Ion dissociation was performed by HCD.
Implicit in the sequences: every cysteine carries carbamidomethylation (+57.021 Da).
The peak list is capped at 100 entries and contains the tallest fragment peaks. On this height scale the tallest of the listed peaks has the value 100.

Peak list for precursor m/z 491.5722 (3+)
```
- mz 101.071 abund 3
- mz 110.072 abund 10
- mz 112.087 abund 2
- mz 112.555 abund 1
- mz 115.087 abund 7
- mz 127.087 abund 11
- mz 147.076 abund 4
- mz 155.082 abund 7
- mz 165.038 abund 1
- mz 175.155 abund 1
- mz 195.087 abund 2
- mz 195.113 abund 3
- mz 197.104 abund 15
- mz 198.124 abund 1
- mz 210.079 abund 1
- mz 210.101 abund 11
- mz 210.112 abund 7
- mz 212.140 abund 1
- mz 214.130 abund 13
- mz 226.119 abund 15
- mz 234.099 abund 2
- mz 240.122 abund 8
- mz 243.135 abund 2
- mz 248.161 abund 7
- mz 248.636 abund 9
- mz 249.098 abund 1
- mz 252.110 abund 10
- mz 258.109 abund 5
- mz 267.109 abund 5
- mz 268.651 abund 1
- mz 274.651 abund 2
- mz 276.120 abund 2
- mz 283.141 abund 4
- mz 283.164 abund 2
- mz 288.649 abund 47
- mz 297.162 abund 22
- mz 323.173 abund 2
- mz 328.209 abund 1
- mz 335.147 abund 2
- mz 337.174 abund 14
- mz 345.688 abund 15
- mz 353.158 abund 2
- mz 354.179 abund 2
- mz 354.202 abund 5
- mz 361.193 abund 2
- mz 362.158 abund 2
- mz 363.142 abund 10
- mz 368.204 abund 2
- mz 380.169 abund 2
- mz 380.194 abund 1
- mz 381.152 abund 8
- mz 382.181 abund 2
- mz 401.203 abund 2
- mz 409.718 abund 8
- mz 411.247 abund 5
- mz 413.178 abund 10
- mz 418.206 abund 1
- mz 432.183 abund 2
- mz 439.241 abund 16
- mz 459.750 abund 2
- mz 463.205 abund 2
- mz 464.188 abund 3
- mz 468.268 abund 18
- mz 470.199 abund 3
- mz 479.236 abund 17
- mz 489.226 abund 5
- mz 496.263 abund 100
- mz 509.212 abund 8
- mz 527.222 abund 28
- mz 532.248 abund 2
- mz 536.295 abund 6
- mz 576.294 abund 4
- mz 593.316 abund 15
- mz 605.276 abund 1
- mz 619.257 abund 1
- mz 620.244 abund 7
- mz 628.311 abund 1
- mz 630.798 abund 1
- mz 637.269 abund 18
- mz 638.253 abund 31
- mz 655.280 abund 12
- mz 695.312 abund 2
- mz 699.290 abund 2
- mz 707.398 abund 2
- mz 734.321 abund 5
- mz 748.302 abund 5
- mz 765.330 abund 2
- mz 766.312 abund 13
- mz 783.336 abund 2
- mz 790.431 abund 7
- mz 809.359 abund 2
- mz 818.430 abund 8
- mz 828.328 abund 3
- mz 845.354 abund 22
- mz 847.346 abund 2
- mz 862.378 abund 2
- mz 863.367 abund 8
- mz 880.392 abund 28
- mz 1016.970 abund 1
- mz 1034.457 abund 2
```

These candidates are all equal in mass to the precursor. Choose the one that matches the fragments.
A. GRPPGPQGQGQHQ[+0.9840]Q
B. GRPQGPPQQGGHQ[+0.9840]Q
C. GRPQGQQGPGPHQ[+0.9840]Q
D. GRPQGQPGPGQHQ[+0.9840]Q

B, namely GRPQGPPQQGGHQ[+0.9840]Q. b and y ions matched in the spectrum: 6 for A, 19 for B, 9 for C and 11 for D.

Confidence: 0.85
Close rivals: GRPQGPPQQGGHQQ[+0.9840]: 0.10
Labelled peaks for the first candidate: 101.071 -> imm. Q, 110.072 -> imm. H, 112.087 -> imm. R-17, 127.087 -> internal GP-28, 147.076 -> y1, 155.082 -> internal GP, 195.087 -> internal GH, 195.113 -> internal PP, 197.104 -> b2-17, 198.124 -> internal PQ-28, 214.130 -> b2, 226.119 -> internal PQ, 240.122 -> b5-17^2+, 248.636 -> b5^2+, 252.110 -> internal GGH, 258.109 -> y2-18, 267.109 -> internal HQ[+0.9840], 276.120 -> y2, 283.141 -> internal PQG, 288.649 -> b6-17^2+, 297.162 -> b6^2+, 323.173 -> internal PPQ, 337.174 -> b7-17^2+, 345.688 -> b7^2+, 354.179 -> internal PQQ, 380.169 -> internal QGGH, 380.194 -> internal PQGP, 381.152 -> internal GGHQ[+0.9840], 401.203 -> b8-17^2+, 409.718 -> b8^2+, 411.247 -> a4, 413.178 -> y3, 432.183 -> y8-17^2+, 439.241 -> b4, 468.268 -> a5, 470.199 -> y4, 479.236 -> b5-17, 489.226 -> y9^2+, 496.263 -> b5, 527.222 -> y5, 576.294 -> b6-17, 593.316 -> b6, 605.276 -> internal PQQGGH, 638.253 -> y6-17, 655.280 -> y6, 766.312 -> y7-17, 783.336 -> y7, 790.431 -> a8, 818.430 -> b8, 863.367 -> y8-17, 880.392 -> y8, 1034.457 -> y10